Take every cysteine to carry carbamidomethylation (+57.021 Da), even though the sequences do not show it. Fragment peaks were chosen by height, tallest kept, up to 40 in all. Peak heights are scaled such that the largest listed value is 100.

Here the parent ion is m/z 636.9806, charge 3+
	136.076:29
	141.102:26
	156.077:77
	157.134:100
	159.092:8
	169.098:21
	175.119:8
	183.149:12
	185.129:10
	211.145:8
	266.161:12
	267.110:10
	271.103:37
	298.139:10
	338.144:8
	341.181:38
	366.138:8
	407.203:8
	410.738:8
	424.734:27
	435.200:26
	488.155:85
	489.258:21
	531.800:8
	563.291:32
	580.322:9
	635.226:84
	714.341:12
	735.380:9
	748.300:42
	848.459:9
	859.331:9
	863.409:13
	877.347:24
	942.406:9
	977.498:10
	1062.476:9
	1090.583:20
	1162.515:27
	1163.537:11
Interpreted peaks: 156.077 (y1), 271.103 (y2), 488.155 (y4), 635.226 (y5), 748.300 (y6), 877.347 (y7), 1162.515 (y10), 714.341 (y12++), 185.129 (b2), 848.459 (b8), 424.734 (b8++), 859.331 (y7-H2O), 157.134 (a2), 141.102 (internal-PA-CO), 169.098 (internal-PA), 183.149 (internal-IP-CO), 211.145 (internal-IP), 266.161 (internal-HK), 267.110 (internal-EH), 298.139 (internal-PAE), 338.144 (internal-AEH), 435.200 (internal-PAEH), 563.291 (internal-PAEHK)
Putative peptide: AIPAEHKTALELFGCDH [99%]
Mods: only the fixed ones
Error: -0.0 ppm
Cleavages seen: 10 of 16
Protein's organism: Salmo salar
Neutral mass: 1907.920 Da
Order not fixed by the main ion series: A1-I2, P3-E5, H6-K7, A9-L10, G14-C15

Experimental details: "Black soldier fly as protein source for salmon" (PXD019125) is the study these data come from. Taxonomy: Salmo salar. The study tested how diets with graded levels of black soldier fly larvae meal or paste, replacing part of the protein of a fishmeal and plant protein control diet, affect gut health, immune response and the skin mucus proteome of pre-smolt Atlantic salmon. Seven diets (two controls, three larvae meal levels, two larvae paste levels) were fed to triplicate tanks for seven weeks, and skin mucus from three fish per diet was analysed by label-free proteomics. Sample conditions: material: skin mucus; time: 7 weeks of feeding. Digested with trypsin. The fragmentation method was HCD, and the measurements were made on Q Exactive.